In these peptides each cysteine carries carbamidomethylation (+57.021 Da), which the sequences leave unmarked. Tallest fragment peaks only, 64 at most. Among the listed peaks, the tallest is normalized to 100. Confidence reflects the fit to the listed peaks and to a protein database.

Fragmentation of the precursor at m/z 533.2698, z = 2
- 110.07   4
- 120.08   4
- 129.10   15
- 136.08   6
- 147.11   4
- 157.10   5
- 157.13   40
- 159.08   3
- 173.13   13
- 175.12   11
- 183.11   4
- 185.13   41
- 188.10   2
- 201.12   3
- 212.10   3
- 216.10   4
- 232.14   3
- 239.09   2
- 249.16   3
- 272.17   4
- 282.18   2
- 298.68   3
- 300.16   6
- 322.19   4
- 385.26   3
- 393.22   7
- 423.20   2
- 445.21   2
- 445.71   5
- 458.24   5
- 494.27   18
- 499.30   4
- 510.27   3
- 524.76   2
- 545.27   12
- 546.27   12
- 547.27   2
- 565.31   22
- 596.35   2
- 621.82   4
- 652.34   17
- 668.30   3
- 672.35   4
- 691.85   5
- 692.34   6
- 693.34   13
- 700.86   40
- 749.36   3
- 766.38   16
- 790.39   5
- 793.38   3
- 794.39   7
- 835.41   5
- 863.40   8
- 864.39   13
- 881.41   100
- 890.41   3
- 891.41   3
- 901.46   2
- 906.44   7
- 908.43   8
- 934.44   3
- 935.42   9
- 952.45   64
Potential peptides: {"IAS[+27.9949]NSATAFR": 0.90}
Modified residues: formylation on S3
Formula: C45H72N14O16
Precursor mass error: -0.0 ppm
Neutral mass: 1064.525 Da
Peak annotations:
- 110.07   4 <?>
- 120.08   4 <immonium F>
- 129.10   15 <?>
- 136.08   6 <?>
- 147.11   4 <?>
- 157.10   5 <?>
- 157.13   40 <a2>
- 159.08   3 <SA internal>
- 173.13   13 <?>
- 175.12   11 <y1>
- 183.11   4 <?>
- 185.13   41 <b2>
- 188.10   2 <?>
- 201.12   3 <?>
- 212.10   3 <?>
- 216.10   4 <?>
- 232.14   3 <?>
- 239.09   2 <?>
- 249.16   3 <?>
- 272.17   4 <?>
- 282.18   2 <?>
- 298.68   3 <?>
- 300.16   6 <b3>
- 322.19   4 <y2>
- 385.26   3 <?>
- 393.22   7 <y3>
- 423.20   2 <?>
- 445.21   2 <?>
- 445.71   5 <?>
- 458.24   5 <?>
- 494.27   18 <y4>
- 499.30   4 <?>
- 510.27   3 <?>
- 524.76   2 <precursor-NH3 2+>
- 545.27   12 <?>
- 546.27   12 <?>
- 547.27   2 <?>
- 565.31   22 <y5>
- 596.35   2 <?>
- 621.82   4 <?>
- 652.34   17 <y6>
- 668.30   3 <?>
- 672.35   4 <?>
- 691.85   5 <?>
- 692.34   6 <?>
- 693.34   13 <?>
- 700.86   40 <?>
- 749.36   3 <y7-NH3>
- 766.38   16 <y7>
- 790.39   5 <?>
- 793.38   3 <?>
- 794.39   7 <?>
- 835.41   5 <?>
- 863.40   8 <y8-H2O>
- 864.39   13 <y8-NH3>
- 881.41   100 <y8>
- 890.41   3 <?>
- 891.41   3 <?>
- 901.46   2 <?>
- 906.44   7 <?>
- 908.43   8 <?>
- 934.44   3 <y9-H2O>
- 935.42   9 <y9-NH3>
- 952.45   64 <y9>

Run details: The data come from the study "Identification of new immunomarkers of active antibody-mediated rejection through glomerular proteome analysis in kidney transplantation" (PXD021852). Material from Homo sapiens was analysed. Recorded for this sample: material: laser-microdissected glomeruli from FFPE kidney allograft biopsy. Peptides were produced with trypsin as the protease. What were the spectra measured on? Orbitrap Fusion Lumos.